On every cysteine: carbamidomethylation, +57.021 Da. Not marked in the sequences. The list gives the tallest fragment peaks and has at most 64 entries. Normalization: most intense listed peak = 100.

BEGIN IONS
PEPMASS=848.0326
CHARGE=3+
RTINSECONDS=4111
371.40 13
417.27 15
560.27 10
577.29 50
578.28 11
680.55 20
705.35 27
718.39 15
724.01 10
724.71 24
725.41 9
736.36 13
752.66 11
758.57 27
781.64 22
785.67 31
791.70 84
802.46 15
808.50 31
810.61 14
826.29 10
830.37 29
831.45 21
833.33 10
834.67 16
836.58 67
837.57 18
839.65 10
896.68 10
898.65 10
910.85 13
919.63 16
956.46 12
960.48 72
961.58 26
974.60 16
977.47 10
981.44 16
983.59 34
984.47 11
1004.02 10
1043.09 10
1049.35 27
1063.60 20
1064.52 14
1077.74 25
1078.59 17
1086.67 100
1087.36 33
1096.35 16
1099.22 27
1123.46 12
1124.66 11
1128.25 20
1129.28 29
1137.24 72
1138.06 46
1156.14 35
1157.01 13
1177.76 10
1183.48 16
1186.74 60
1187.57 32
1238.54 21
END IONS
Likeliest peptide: AVVTPYHNGPCYSDEFQCANGR - 0.99
Modified residues: only the fixed ones
Theoretical neutral mass: 2541.0801 Da
Error: -1.6 ppm
Backbone bonds with an ion: 13 of 21
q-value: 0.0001
Precursor neutral mass: 2541.076 Da
Order not fixed by the main ion series: A1-V2, P5-Y6, H7-G9, P10-Y12, E15-F16, G21-R22
Peak annotations: 1086.67 is y18^2; 791.70 is y20^3; 1137.24 is y19^2; 1186.74 is y20^2; 577.29 is y5; 1156.14 is b20^2; 983.59 is b17^2; 1099.22 is b19^2; 758.57 is y19^3; 705.35 is y6; 781.64 is b14^2; 1063.60 is b18^2; 680.55 is b12^2; 919.63 is b16^2; 981.44 is y8; 1096.35 is y9; 1183.48 is y10; 974.60 is b17-18^2; 417.27 is y4; 802.46 is y13^2; 371.40 is b4; 956.46 is y16^2; 578.28 is y5 isotope; 724.01 is b13^2; 560.27 is y5-17

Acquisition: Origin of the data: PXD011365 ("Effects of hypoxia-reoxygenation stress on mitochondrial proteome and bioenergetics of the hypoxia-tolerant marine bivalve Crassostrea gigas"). The sample derives from Magallana gigas. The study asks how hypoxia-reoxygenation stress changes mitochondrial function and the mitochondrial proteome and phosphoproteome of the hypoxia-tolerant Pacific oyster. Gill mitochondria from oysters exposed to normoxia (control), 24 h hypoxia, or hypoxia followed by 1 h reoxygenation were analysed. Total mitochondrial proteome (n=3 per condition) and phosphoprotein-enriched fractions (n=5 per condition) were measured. Recorded for this sample: material: gill mitochondria; extract: phosphoprotein-enriched mitochondrial proteins. The protease used was trypsin. Dissociation method: CID. Expect fragment mass errors of up to 0.5 m/z.